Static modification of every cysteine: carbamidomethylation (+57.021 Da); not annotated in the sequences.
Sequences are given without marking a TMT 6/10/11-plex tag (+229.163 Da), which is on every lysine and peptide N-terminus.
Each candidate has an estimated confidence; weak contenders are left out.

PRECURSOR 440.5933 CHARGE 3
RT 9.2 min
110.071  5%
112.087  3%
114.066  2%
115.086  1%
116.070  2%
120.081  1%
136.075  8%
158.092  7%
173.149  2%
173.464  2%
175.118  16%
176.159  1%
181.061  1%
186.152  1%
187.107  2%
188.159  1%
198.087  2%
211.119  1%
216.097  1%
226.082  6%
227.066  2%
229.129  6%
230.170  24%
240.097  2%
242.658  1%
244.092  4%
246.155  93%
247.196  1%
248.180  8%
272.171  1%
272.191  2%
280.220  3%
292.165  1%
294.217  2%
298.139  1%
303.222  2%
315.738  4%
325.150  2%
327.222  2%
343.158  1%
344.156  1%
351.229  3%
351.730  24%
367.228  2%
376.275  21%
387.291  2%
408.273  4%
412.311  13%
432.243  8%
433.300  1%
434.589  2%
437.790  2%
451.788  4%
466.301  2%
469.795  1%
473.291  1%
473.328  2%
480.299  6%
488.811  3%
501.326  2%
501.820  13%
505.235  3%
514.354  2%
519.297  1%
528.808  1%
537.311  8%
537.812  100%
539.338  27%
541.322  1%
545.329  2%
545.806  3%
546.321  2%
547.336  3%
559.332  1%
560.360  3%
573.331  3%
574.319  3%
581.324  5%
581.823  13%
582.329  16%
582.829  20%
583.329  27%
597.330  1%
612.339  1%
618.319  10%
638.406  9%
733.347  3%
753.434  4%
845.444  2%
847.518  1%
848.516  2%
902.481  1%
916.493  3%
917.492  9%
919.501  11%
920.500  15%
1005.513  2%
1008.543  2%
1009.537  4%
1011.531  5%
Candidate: KDLSGDAR - 0.99
Mods: only the fixed ones | Formula: C50[13C]8H100N14[15N]2O18 | Calculated monoisotopic mass: 1318.7611 Da | Matched intensity: 47% | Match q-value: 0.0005 | Precursor neutral mass: 1318.758 Da | Residues the ladder does not order: none
Ion assignments: 112.09 -> imm R-NH3; 158.09 -> y1-NH3; 175.12 -> y1; 229.13 -> y2-NH3; 230.17 -> whole tag; 244.09 -> internal-GDA; 246.16 -> y2; 294.22 -> b1²⁺; 344.16 -> y3-NH3; 351.73 -> b2²⁺; 408.27 -> b3²⁺; 434.59 -> precursor-H2O³⁺; 451.79 -> b4²⁺; 480.30 -> b5²⁺; 505.24 -> y5; 528.81 -> b6-H2O²⁺; 537.81 -> b6²⁺; 573.33 -> b7²⁺; 618.32 -> y6; 733.35 -> y7

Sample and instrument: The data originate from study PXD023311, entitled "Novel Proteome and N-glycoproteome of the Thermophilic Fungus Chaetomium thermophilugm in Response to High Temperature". The material is from Thermochaetoides thermophila. Conditions of this sample: strain: CGMCC 3.17990; material: mycelium; medium: CCM medium; time: 3 days growth; temperature: 30, 50 and 55 °C mixed in one TMT set; fraction: 1. Digest: trypsin. Mass spectrometer: Q Exactive Plus. Fragmentation method: HCD.